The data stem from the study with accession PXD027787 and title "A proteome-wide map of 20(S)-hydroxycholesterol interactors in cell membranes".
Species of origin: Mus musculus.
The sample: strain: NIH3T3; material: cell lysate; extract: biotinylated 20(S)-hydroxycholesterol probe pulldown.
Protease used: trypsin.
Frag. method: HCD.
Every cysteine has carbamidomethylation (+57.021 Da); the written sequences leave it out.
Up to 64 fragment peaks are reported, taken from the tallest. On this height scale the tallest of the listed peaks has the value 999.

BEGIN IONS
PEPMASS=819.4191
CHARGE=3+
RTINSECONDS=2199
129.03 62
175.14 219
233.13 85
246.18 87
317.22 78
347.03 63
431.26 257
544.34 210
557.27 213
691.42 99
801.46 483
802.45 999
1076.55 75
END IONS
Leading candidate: EQFKLGVKCMSTSASALLACVR, 0.60
Peak identities:
802.45 b7